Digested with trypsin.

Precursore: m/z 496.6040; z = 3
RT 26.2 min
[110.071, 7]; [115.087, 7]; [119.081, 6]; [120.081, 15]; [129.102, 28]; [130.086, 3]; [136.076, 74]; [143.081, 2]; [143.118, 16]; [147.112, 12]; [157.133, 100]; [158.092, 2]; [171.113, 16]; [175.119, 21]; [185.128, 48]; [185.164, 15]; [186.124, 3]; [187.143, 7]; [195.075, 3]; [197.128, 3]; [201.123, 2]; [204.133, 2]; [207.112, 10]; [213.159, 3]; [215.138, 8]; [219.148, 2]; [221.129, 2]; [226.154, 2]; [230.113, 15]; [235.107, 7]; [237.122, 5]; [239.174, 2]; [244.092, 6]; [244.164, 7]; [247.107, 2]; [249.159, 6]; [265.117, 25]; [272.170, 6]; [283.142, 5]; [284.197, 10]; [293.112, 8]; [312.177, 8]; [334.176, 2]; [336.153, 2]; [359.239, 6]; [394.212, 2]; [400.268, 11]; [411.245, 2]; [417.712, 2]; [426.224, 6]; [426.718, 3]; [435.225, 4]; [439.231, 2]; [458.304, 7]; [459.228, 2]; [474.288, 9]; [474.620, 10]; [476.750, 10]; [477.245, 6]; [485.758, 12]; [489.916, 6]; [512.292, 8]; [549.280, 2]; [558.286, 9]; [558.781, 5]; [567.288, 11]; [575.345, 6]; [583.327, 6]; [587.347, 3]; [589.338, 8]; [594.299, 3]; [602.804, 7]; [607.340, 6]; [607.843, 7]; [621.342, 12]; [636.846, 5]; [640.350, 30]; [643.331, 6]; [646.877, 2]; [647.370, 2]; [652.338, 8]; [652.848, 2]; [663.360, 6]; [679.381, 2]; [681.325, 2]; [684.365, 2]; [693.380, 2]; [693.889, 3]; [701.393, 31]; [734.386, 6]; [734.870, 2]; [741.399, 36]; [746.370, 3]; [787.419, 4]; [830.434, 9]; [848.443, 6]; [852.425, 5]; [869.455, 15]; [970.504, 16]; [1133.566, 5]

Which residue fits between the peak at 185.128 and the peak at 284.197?
Peak-to-peak difference 99.069; matches valine (V), residue mass 99.068.

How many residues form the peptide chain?
14 residues long.

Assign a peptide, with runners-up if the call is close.
AIVAYTQTGATVHR (confidence 99%)

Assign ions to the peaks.
a2	157.133
Imm-Y	136.076
b2	185.128
y7	741.399
y6	640.350
internal-YT	265.117
y1	175.119
internal-VA	171.113
internal-VA-CO	143.118
y9	970.504
internal-TQ	230.113
internal-IV-CO	185.164
y8	869.455
y9++	485.758
y10++	567.288
internal-AY-CO	207.112
b3	284.197
y9-H2O++	476.750
y10-H2O++	558.286
b8-H2O	830.434
y2	312.177
y4	512.292
y12++	652.338
y11++	602.804
Imm-H	110.071
internal-AY	235.107
y12-H2O++	643.331
y9-NH3++	477.245
y5	583.327
b8	848.443
y8-H2O++	426.224
y8-NH3	852.425
internal-YT-CO	237.122
y10	1133.566
internal-VAYT	435.225
internal-IV	213.159
y8-NH3++	426.718
internal-YT-H2O	247.107
y3	411.245
internal-TV	201.123
y1-NH3	158.092
internal-VAY	334.176
internal-AYT	336.153

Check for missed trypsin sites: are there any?
None.

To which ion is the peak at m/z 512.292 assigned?
m/z 512.292 = y4; the last 4 residues (TVHR), charge 1+.

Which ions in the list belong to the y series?
y1, y2, y3, y4, y5, y6, y7, y8, y9, y10, y11 and y12.